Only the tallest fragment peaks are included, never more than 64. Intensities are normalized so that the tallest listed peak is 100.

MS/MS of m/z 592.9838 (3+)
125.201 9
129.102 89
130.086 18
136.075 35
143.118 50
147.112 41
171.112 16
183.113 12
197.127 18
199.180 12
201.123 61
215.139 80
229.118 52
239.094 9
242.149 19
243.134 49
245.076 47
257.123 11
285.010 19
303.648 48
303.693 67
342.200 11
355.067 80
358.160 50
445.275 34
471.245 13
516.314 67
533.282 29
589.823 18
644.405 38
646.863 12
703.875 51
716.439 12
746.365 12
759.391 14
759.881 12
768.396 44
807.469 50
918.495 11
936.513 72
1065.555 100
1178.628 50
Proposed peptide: AGLEDLLEEYKAGQLK (0.99)
Modifications: none
Chemical formula: C79H129N19O27
Error: -0.5 ppm
Backbone bonds with an ion: 10 of 15
From protein: Argininosuccinate lyase (argH, Q8DVX5)
Peak annotations: {"y9": 1065.555, "y1-H2O": 129.102, "int(LE-CO)": 215.139, "y8": 936.513, "y5": 516.314, "int(DL-CO)": 201.123, "int(DL)": 229.118, "y12²⁺": 703.875, "int(GL-CO)": 143.118, "int(LED)": 358.160, "y10": 1178.628, "y7": 807.469, "int(LE)": 243.134, "int(ED)": 245.076, "y13²⁺": 768.396, "y1": 147.112, "y6": 644.405, "imm. Y": 136.075, "y4": 445.275, "y9²⁺": 533.282, "b3": 242.149, "y10²⁺": 589.823, "y1-NH3": 130.086, "int(GL)": 171.112, "int(LEDL)": 471.245, "y13-NH3²⁺": 759.881, "y8-H2O": 918.495, "int(DLL)": 342.200, "int(AGQ)": 257.123}

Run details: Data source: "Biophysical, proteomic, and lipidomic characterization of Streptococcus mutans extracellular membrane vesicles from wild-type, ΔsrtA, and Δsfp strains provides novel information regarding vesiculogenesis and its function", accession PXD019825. The sample was prepared from Streptococcus mutans serotype C. Bligh and Dyer protein extraction, trypsin/Lys-C digestion, nanoLC on C18 with a 260 min gradient, Q Exactive HF Orbitrap, label-free, data-dependent acquisition. Sample details: material: cytoplasmic membrane; medium: Terleckyj defined medium; genotype: wild type. Peptides were produced with trypsin as the protease. Run on Q Exactive HF.